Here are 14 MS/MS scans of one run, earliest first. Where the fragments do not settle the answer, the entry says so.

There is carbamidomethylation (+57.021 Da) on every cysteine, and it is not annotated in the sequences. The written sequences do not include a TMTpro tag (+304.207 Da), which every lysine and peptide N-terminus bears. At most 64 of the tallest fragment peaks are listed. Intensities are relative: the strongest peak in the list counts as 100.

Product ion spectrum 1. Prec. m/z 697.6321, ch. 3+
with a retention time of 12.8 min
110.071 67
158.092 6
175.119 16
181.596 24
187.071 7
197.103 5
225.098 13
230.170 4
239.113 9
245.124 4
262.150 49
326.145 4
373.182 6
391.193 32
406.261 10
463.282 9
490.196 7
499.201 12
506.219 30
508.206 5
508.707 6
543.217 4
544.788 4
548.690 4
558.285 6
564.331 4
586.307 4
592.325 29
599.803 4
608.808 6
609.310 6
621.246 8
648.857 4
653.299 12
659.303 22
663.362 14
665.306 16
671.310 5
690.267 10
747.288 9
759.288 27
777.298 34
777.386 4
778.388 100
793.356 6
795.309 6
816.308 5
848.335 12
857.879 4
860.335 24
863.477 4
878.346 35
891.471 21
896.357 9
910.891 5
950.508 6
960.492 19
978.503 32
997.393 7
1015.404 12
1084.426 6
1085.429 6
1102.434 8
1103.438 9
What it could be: {"TGEADLSHTSS[Phospho]DDESR": "70%", "TGEADLSHT[Phospho]SSDDESR": "15%", "TGEADLSHTS[Phospho]SDDESR": "10%"}
The doubt is over which residue is modified.
Protein's organism: Mus musculus
What each peak is (best match):
immonium H: 110.07
y1-17: 158.09
y1: 175.12
int(GE): 187.07
int(SH-28): 197.10
int(SH): 225.10
int(HT): 239.11
y2-17: 245.12
y2: 262.15
int(SHT): 326.15
y3-18: 373.18
y3: 391.19
b1: 406.26
b2: 463.28
y4: 506.22
y9-98^2: 508.21
y9-98^2 iso1: 508.71
b8^2: 558.29
a3: 564.33
b3: 592.33
b9-18^2: 599.80
b9^2: 608.81
b9^2 iso1: 609.31
y5: 621.25
b4: 663.36
y6-98: 690.27
y7-98: 777.30
b5: 778.39
a6: 863.48
y8-98: 878.35
b6: 891.47
a7: 950.51
b7-18: 960.49
b7: 978.50
y9-98: 1015.40
y10-98: 1102.43
y10-98 iso1: 1103.44

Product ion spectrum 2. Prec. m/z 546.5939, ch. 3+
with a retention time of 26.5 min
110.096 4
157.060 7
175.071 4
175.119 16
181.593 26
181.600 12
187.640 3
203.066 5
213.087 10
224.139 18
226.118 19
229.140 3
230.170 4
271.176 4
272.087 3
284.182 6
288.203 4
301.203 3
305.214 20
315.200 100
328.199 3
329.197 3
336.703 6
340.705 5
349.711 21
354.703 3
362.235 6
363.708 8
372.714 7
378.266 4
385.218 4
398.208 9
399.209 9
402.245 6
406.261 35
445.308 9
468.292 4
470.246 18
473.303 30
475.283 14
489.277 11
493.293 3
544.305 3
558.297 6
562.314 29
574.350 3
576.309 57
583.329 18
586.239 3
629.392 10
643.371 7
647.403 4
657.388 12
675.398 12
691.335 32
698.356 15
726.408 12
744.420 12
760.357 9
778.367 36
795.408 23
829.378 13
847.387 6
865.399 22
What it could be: {"TSS[Phospho]LSSDSSNLR": "90%", "TS[Phospho]SLSSDSSNLR": "5%"}
The doubt is over which residue is modified.
Modifications: phosphorylation on S3
Calculated mass: 1636.7630 Da
Precursor error: -1.9 ppm
Intensity explained: 39%
Backbone bonds with an ion: 10 of 11
Protein's organism: Mus musculus
What each peak is (best match):
y1: 175.12
y2-17: 271.18
y2: 288.20
cleaved tag: 305.21
a1: 378.27
y3-17: 385.22
y3: 402.25
b1: 406.26
b2-18: 475.28
y4: 489.28
b2: 493.29
y5-18: 558.30
b3-98: 562.31
y5: 576.31
b4-98: 675.40
y6: 691.34
y7-18: 760.36
y7: 778.37
y8-18: 847.39
y8: 865.40

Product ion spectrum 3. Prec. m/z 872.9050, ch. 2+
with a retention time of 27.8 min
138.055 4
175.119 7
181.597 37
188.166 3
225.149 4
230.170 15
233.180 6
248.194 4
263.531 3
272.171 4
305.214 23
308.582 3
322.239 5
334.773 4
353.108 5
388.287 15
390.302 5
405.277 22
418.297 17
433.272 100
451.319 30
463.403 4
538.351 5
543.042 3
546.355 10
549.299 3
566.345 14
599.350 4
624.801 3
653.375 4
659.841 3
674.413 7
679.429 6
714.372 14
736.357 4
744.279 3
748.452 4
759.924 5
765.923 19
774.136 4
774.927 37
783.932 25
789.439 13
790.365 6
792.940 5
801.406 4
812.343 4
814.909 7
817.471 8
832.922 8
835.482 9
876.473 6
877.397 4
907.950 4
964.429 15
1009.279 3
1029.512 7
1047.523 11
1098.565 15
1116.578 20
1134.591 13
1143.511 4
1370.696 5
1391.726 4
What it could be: {"QPS[Phospho]DSS[Phospho]IDK": "98%"}
Modifications: phosphorylation on S3 and phosphorylation on S6
Calculated mass: 1743.7979 Da
Precursor error: -1.4 ppm
Intensity explained: 35%
Backbone bonds with an ion: 5 of 8
Protein's organism: Mus musculus
What each peak is:
cleaved tag: 305.21
a1: 405.28
b1: 433.27
y1: 451.32
y2: 566.35
b3-98: 599.35
y3: 679.43
b4-98: 714.37
y4-98: 748.45
b5-98: 801.41
b4: 812.34
y5-98: 835.48

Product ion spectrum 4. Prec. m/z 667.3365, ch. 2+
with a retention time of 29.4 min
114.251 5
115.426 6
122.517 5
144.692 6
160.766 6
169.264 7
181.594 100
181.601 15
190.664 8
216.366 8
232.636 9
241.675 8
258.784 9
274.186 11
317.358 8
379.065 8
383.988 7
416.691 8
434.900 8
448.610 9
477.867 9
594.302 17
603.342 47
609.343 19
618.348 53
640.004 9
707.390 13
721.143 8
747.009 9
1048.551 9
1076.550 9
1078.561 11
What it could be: {"SSDIVSS[Phospho]VR": "50%", "SSDIVS[Phospho]SVR": "40%"}
The doubt is over which residue is modified.
Protein's organism: Mus musculus
What each peak is (best match):
y2: 274.19
b3: 594.30
precursor-98^2: 618.35
b4: 707.39

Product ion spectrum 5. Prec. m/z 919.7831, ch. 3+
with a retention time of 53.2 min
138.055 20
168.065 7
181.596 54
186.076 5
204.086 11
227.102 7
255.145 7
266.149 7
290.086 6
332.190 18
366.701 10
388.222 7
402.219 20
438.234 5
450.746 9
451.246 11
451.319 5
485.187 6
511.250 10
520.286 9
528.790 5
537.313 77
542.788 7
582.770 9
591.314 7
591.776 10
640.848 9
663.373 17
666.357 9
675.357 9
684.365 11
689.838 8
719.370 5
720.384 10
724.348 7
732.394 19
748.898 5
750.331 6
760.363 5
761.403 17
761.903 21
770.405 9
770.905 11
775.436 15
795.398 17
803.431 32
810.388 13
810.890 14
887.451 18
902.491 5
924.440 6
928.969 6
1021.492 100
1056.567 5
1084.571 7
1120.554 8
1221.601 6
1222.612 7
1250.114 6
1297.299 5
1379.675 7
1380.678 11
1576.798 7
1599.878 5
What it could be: {"RSDS[Phospho]APPSPVSATVPEEEPPAPR": "99%"}
Modifications: phosphorylation on S4
Calculated mass: 2756.3343 Da
Precursor error: -2.5 ppm
Intensity explained: 67%
Backbone bonds with an ion: 11 of 22
Protein's organism: Mus musculus
What each peak is:
int(PE): 227.10
y2-17: 255.15
int(APP): 266.15
b3^2: 332.19
b4-98^2: 366.70
b5-98^2: 402.22
b6-98^2: 450.75
int(PEEE): 485.19
y9^2: 511.25
y5-17: 520.29
y5: 537.31
b8-98^2: 542.79
b8-18^2: 582.77
b9-98^2: 591.31
b8^2: 591.78
b10-98^2: 640.85
b3: 663.37
y6: 666.36
b11-98^2: 684.37
b10^2: 689.84
b11-18^2: 724.35
b4-98: 732.39
b12-17^2: 760.36
b13-98^2: 770.41
b13-98^2 iso1: 770.91
y7: 795.40
b5-98: 803.43
b13-18^2: 810.39
b13-18^2 iso1: 810.89
y8: 924.44
y18^2: 928.97
y9: 1021.49
b8-98: 1084.57
y10: 1120.55
y11: 1221.60
y11 iso1: 1222.61
y13: 1379.68
y13 iso1: 1380.68

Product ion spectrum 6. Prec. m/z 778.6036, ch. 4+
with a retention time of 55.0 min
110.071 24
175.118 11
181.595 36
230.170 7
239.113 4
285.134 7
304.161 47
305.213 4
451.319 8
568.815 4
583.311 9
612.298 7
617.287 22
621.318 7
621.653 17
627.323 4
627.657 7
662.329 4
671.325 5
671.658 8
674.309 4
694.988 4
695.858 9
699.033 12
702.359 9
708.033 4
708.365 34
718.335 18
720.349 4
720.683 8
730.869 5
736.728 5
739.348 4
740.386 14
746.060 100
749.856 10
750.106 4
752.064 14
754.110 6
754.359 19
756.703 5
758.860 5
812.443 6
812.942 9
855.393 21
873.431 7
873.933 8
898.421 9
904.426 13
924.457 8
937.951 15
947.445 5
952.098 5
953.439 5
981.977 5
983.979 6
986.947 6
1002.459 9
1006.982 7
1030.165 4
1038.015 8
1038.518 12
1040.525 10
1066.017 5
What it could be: {"NLSELEREDS[Phospho]TANEHFHTPTDER": "50%", "NLSELEREDST[Phospho]ANEHFHTPTDER": "20%", "NLS[Phospho]ELEREDSTANEHFHTPTDER": "20%"}
The doubt is over which residue is modified.
What each peak is (best match):
immonium H: 110.07
y1: 175.12
y2: 304.16
cleaved tag: 305.21
y5: 617.29
b9^2: 695.86
y6: 718.34
precursor-98^4: 754.11
precursor-98^4 iso1: 754.36
y7: 855.39
b13-98^2: 873.43
b13-98^2 iso1: 873.93
b14-98^2: 937.95
b14^2: 986.95
y8: 1002.46

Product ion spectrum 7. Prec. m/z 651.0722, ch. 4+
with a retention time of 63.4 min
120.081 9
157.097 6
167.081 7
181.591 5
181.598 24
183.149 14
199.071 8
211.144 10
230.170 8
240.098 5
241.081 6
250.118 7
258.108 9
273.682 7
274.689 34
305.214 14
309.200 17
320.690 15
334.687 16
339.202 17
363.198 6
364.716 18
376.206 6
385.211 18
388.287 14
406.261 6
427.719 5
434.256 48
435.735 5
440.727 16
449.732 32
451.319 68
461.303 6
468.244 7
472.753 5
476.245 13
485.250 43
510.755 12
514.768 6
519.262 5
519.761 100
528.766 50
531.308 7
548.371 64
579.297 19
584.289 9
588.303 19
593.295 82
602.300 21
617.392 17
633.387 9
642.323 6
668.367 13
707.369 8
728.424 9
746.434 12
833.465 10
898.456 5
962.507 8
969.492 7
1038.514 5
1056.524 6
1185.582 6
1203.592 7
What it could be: {"EPHTEASFPLQESES[Phospho]PK": "99%"}
Modifications: phosphorylation on S15
Calculated mass: 2600.2657 Da
Precursor error: -2.3 ppm
Intensity explained: 77%
Backbone bonds with an ion: 11 of 16
Protein's organism: Mus musculus
What each peak is:
immonium F: 120.08
int(PL-28): 183.15
int(PL): 211.14
int(QE-18): 240.10
int(QE): 258.11
y2^2: 274.69
cleaved tag: 305.21
y3-98^2: 309.20
b3^2: 334.69
int(PLQ): 339.20
b4-18^2: 376.21
b4^2: 385.21
a1: 406.26
b1: 434.26
b5-18^2: 440.73
b5^2: 449.73
y1: 451.32
int(PLQE): 468.24
b6-18^2: 476.25
b6^2: 485.25
b7-18^2: 519.76
b7^2: 528.77
b2: 531.31
y2: 548.37
b8-18^2: 593.30
b8^2: 602.30
y3-98: 617.39
b3: 668.37
b10^2: 707.37
y4-98: 746.43
y5-98: 833.47
b5: 898.46
y6-98: 962.51
b6: 969.49
b7-18: 1038.51
b7: 1056.52
b8-18: 1185.58
b8: 1203.59

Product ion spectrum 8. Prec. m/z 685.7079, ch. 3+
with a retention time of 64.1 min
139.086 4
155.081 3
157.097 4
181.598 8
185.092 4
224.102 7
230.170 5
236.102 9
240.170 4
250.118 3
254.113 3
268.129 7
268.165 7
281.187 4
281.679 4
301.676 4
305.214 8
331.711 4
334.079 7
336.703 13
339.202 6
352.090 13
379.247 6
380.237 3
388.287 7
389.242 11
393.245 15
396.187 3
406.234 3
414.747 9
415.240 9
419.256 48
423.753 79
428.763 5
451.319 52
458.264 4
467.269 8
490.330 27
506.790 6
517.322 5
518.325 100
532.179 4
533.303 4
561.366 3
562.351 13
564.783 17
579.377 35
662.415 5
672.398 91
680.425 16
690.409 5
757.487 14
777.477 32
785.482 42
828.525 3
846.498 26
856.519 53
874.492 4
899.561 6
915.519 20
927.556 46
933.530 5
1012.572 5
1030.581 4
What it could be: {"NVPGLAAPSS[Phospho]PTQK": "98%"}
Modifications: phosphorylation on S10
Calculated mass: 2054.1059 Da
Precursor error: -1.9 ppm
Intensity explained: 81%
Backbone bonds with an ion: 10 of 13
Protein's organism: Mus musculus
What each peak is:
int(PG): 155.08
int(PS-28): 157.10
int(PS): 185.09
int(PGL): 268.17
y2-17^2: 281.68
cleaved tag: 305.21
y3-18^2: 331.71
int(PSS[Phospho]-18): 334.08
int(PGLA): 339.20
int(PSS[Phospho]): 352.09
y4-18^2: 380.24
y4^2: 389.24
b1: 419.26
y5-98^2: 423.75
y1: 451.32
y6-98^2: 467.27
a2: 490.33
b2: 518.33
y2-18: 561.37
y2-17: 562.35
y7^2: 564.78
y2: 579.38
y3-18: 662.42
b4: 672.40
y3: 680.43
a5: 757.49
y4: 777.48
b5: 785.48
a6: 828.53
y5-98: 846.50
b6: 856.52
a7: 899.56
b7: 927.56
y6-98: 933.53
y7-98: 1030.58

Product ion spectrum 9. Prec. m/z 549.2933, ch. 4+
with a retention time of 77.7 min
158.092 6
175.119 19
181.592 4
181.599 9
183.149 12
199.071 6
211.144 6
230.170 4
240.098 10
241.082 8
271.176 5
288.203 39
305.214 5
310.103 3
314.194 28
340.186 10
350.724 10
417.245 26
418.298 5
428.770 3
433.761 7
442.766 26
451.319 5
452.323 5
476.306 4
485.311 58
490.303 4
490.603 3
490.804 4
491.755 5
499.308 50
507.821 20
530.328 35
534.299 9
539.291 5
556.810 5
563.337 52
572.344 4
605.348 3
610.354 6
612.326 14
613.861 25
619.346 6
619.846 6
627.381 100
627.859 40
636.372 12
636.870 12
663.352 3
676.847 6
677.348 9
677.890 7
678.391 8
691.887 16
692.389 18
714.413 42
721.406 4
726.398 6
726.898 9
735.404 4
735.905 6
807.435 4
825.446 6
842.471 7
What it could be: {"LGS[Phospho]RPSIQEQSPLELR": "80%", "LGSRPS[Phospho]IQEQSPLELR": "15%"}
The doubt is over which residue is modified.
Protein's organism: Mus musculus
What each peak is (best match):
y1-17: 158.09
y1: 175.12
int(PL-28): 183.15
int(PL): 211.14
y2-17: 271.18
y2: 288.20
cleaved tag: 305.21
y5^2: 314.19
int(PLE): 340.19
b4-98^2: 350.72
y3: 417.25
b1: 418.30
b6-98^2: 442.77
b6^2: 491.76
b7-98^2: 499.31
y4: 530.33
b7-18^2: 539.29
b8-98^2: 563.34
y5-17: 610.35
b8^2: 612.33
y5: 627.38
b9-98^2: 627.86
b9^2: 676.85
b9^2 iso1: 677.35
b10-98^2: 691.89
b10-98^2 iso1: 692.39
y6: 714.41
b11-98^2: 735.40
b11-98^2 iso1: 735.91
y7-17: 825.45
y7: 842.47

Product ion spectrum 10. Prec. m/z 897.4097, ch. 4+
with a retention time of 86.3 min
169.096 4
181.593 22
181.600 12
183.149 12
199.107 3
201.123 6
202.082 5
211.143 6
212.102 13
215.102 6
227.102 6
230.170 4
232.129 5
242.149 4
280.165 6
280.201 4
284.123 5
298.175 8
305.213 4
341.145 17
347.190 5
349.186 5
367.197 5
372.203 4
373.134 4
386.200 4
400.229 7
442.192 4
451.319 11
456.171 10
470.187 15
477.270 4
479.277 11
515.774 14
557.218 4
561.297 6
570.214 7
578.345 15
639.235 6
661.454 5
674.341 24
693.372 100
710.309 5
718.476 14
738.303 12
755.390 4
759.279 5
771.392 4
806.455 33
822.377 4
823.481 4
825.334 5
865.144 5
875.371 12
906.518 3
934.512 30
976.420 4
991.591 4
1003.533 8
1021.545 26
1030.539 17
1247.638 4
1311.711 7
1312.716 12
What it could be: {"SSVDIQSPEGGDNSVPLSS[Phospho]IEQTPNEESSNV": "30%", "SSVDIQSPEGGDNSVPLS[Phospho]SIEQTPNEESSNV": "25%", "SSVDIQSPEGGDNS[Phospho]VPLSSIEQTPNEESSNV": "20%", "SSVDIQSPEGGDNSVPLSSIEQT[Phospho]PNEESSNV": "10%"}
The doubt is over which residue is modified.
Protein's organism: Mus musculus
What each peak is (best match):
y2-17: 215.10
y2: 232.13
int(PLS-18): 280.17
int(PEG): 284.12
int(PLS): 298.18
cleaved tag: 305.21
int(PNE): 341.15
int(NEE): 373.13
int(QSPE): 442.19
int(PEGGD): 456.17
int(PNEE): 470.19
b2: 479.28
int(PNEES): 557.22
int(PEGGDN): 570.21
b3: 578.35
b4: 693.37
b5: 806.46
y8: 875.37
a6: 906.52
b6: 934.51
y9: 976.42
b7-18: 1003.53
b7: 1021.55
b9: 1247.64

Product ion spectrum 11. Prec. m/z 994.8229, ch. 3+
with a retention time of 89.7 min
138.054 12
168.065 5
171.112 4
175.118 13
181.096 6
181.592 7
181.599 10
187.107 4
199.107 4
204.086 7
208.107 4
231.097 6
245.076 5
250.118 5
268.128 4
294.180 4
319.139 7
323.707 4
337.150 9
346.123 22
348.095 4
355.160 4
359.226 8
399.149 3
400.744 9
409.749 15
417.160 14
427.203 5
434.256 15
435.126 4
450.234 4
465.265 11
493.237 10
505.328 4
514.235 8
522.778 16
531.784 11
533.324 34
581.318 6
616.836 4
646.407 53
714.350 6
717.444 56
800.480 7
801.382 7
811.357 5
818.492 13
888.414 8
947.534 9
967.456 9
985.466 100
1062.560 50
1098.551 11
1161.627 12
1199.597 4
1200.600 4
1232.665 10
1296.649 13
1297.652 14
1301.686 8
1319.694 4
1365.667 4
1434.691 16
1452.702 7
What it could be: {"EVIATEDVASLSS[Phospho]PTLPSSSLSHDR": "90%", "EVIATEDVASLS[Phospho]SPTLPSSSLSHDR": "5%"}
The doubt is over which residue is modified.
Modifications: phosphorylation on S13
Calculated mass: 2981.4555 Da
Precursor error: -2.9 ppm
Intensity explained: 73%
Backbone bonds with an ion: 20 of 24
Protein's organism: Mus musculus
What each peak is (best match):
int(VA): 171.11
y1: 175.12
int(PT-18): 181.10
int(PT): 199.11
int(TE): 231.10
int(ED): 245.08
int(TED): 346.12
int(ATED): 417.16
y3: 427.20
b1: 434.26
y9^2: 493.24
a2: 505.33
y4: 514.24
b2: 533.32
b3: 646.41
y6: 714.35
b4: 717.44
b5-18: 800.48
y7: 801.38
b5: 818.49
y8: 888.41
b6: 947.53
y9-18: 967.46
y9: 985.47
b7: 1062.56
y10: 1098.55
b8: 1161.63
y11: 1199.60
y11 iso1: 1200.60
b9: 1232.67
y12: 1296.65
y12 iso1: 1297.65
b10-18: 1301.69
b10: 1319.69
y13-98: 1365.67
y14-98: 1452.70

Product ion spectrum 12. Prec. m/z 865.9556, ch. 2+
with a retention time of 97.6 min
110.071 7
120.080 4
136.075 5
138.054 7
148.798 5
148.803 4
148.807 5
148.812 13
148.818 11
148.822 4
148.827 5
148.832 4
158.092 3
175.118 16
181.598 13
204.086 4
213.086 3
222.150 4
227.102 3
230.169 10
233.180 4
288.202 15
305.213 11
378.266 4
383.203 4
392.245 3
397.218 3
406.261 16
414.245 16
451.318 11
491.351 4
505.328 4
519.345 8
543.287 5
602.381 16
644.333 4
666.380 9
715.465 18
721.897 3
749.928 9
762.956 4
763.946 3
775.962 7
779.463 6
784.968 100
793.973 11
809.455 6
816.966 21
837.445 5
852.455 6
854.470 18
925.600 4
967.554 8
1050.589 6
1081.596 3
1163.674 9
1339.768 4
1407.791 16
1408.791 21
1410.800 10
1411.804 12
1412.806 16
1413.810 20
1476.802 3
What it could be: {"TLM[Oxidation]LPLTEGS[Phospho]LR": "99%"}
Modifications: oxidation on M3 and phosphorylation on S10
Calculated mass: 1729.9010 Da
Precursor error: -2.5 ppm
Intensity explained: 33%
Backbone bonds with an ion: 6 of 11
Protein's organism: Mus musculus
What each peak is:
y1-17: 158.09
y1: 175.12
y2: 288.20
cleaved tag: 305.21
a1: 378.27
b1: 406.26
y4-98: 414.25
a2: 491.35
b2: 519.35
y5-98: 543.29
b3-64: 602.38
y6-98: 644.33
b3: 666.38
b4-64: 715.47
b4: 779.46
precursor-98^2: 816.97
y8-98: 854.47
b6-64: 925.60
y9-98: 967.55

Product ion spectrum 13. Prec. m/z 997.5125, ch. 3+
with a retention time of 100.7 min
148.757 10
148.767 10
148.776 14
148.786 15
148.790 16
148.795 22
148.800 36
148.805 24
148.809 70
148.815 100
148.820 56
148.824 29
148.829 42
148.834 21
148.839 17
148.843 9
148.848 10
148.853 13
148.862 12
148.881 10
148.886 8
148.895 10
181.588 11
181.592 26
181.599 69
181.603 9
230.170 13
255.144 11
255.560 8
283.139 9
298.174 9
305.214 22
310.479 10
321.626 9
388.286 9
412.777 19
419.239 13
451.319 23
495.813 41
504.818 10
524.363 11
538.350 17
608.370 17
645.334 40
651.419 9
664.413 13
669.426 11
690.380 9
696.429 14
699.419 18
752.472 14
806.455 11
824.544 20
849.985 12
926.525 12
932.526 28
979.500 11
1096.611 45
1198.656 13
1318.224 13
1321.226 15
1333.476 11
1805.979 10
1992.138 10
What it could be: {"SKPS[Phospho]PQLSAET[Phospho]PVAALPEFPR": "75%", "SKPS[Phospho]PQLS[Phospho]AETPVAALPEFPR": "15%"}
The doubt is over which residue is modified.
Protein's organism: Mus musculus
What each peak is (best match):
y2-17: 255.14
cleaved tag: 305.21
b2^2: 412.78
y3: 419.24
b4-98^2: 495.81
b6-98^2: 608.37
y5: 645.33
b2: 824.54
y10: 1096.61

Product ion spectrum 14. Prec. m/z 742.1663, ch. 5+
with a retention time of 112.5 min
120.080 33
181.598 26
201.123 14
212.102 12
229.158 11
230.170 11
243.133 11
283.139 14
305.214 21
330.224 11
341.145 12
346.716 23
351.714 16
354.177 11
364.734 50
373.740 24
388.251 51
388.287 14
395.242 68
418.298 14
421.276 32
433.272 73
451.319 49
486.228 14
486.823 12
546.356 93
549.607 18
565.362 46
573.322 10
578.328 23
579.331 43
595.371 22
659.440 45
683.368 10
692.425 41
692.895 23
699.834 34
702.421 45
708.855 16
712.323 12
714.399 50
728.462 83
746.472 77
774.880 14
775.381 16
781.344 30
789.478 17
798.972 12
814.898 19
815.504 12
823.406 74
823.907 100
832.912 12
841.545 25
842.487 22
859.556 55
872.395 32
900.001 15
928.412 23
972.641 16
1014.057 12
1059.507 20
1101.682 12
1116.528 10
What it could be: {"QIISILESMSNDTNLPDQCNS[Phospho]FLHNK": "99%"}
Modifications: phosphorylation on S21
Calculated mass: 3705.8029 Da
Precursor error: -2.1 ppm
Intensity explained: 53%
Backbone bonds with an ion: 12 of 25
Protein's organism: Mus musculus
What each peak is:
immonium F: 120.08
int(IS): 201.12
int(LE): 243.13
cleaved tag: 305.21
int(PDQ): 341.15
y3^2: 351.71
b1: 433.27
y1: 451.32
b2: 546.36
y2: 565.36
y7-98^2: 573.32
b3: 659.44
y3: 702.42
b4-18: 728.46
b4: 746.47
y10-98^2: 774.88
y10-98^2 iso1: 775.38
y4: 815.50
y11-98^2: 823.41
y11-98^2 iso1: 823.91
b5-18: 841.55
b5: 859.56
y11^2: 872.40
b6: 972.64
b7: 1101.68

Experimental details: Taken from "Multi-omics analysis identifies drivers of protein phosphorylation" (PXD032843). Sample organism: Mus musculus. Recorded for this sample: strain: Collaborative Cross strains (mixed in multiplex); material: heart; treatment: fasted 6 hours; extract: Fe-NTA phosphopeptide enrichment; multiplexed samples: male and female mice of 58 Collaborative Cross strains plus pooled reference. The proteins were cleaved with trypsin. Fragment ions were generated by HCD.